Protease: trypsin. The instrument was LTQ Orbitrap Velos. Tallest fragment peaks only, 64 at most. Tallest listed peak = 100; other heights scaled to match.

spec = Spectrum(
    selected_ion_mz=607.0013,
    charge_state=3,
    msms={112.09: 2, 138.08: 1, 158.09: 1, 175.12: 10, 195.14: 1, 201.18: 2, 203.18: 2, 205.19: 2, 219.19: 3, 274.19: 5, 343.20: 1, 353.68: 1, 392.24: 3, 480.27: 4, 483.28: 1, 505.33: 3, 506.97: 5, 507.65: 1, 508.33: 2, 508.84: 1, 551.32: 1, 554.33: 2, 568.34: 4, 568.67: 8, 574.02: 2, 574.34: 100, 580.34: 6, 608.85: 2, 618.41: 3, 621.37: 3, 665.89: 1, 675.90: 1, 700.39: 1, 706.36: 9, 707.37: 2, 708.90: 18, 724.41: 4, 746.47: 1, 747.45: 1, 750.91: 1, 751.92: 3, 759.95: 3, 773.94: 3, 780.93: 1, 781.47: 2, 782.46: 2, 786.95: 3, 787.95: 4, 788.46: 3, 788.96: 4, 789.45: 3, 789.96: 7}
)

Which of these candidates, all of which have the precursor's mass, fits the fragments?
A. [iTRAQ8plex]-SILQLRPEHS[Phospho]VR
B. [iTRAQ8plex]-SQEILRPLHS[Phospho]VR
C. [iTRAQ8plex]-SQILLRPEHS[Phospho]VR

[iTRAQ8plex]-SILQLRPEHS[Phospho]VR, listed as A. Matches (b and y ions) = 8 for A, 4 for B and 6 for C.

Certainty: 99%
Ions assigned: precursor-H3PO4+++ 574.34 | y1+ 175.12 | y6-H3PO4+ 706.36 | y2+ 274.19 | y4-H3PO4+ 480.27 | b10-H3PO4++ 724.41 | b2+ 505.33 | b8++ 621.37 | b3+ 618.41 | b1+ 392.24 | b11-H3PO4++ 773.94 | b6++ 508.33 | imm. R-NH3 112.09 | y10-H3PO4++ 608.85 | b4+ 746.47 | y6-H3PO4++ 353.68 | y1-NH3+ 158.09 | y3-H3PO4+ 343.20